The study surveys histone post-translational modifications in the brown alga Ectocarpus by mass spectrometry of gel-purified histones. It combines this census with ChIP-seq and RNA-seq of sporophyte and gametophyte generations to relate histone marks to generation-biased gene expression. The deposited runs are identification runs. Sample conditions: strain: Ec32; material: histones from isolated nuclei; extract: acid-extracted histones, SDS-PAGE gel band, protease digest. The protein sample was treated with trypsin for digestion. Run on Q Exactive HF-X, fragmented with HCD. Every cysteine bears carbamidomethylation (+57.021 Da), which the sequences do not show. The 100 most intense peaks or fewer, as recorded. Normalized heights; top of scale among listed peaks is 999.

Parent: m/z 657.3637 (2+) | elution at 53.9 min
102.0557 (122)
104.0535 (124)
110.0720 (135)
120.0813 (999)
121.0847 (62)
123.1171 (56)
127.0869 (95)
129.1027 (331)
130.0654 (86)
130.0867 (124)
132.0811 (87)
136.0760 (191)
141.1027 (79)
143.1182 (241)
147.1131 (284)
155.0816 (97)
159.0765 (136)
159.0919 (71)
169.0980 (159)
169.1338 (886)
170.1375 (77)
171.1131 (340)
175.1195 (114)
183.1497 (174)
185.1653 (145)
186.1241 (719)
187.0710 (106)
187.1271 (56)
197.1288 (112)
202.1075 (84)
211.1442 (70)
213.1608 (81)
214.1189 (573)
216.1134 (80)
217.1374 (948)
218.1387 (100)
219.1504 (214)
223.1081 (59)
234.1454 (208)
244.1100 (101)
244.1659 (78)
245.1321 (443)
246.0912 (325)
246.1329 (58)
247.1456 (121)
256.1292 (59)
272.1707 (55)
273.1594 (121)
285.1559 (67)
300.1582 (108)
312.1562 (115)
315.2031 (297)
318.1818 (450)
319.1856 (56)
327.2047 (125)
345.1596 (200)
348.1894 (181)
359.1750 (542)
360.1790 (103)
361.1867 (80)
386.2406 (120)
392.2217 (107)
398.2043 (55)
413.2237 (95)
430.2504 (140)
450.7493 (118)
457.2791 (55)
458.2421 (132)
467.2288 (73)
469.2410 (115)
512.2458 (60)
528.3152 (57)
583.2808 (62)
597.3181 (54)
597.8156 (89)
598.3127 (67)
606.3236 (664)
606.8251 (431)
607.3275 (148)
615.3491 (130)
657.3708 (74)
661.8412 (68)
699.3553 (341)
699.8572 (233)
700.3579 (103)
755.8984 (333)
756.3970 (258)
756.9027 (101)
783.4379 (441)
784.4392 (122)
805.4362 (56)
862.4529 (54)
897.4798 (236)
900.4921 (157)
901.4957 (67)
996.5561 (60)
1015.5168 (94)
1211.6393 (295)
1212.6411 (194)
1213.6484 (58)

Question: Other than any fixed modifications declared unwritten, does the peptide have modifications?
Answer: No reportable modification.

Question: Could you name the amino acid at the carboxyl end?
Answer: K = lysine.

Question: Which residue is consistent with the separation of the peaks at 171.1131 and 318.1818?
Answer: Here the gap is 147.0687, a match for phenylalanine (F) with its residue mass of 147.0684.

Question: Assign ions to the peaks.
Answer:
y1 +K: 147.1131
y3 +PA: 315.2031
y4 +A: 386.2406
y5 +A: 457.2791
y6 +A: 528.3152
y7 +S: 615.3491
y9 +PA: 783.4379
y9²⁺: 392.2217
y10 +N: 897.4798
y11 +V: 996.5561
b2 +GI: 171.1131
b3 +F: 318.1818
y1-H2O: 129.1027
y1-NH3: 130.0867
a2: 143.1182
internal-AAA: 214.1189
internal-PAS: 256.1292
internal-FVN: 361.1867
internal-PASAA: 398.2043
internal-PASAAA: 469.2410
imm F: 120.0813
imm F iso1: 121.0847
b3 iso1: 319.1856
y9 iso1: 784.4392

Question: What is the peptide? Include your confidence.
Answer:
1. GIFVNPASAAAPAK: 99%
Apparently also in the isolation window: IMNVIGEPVDERGPINSK/3 at m/z 656.68, with y2 234.1454, b2 245.1321, y3 348.1894, b3 359.1750, b4 458.2421, y8 900.4921, y9 1015.5168, y11 1211.6393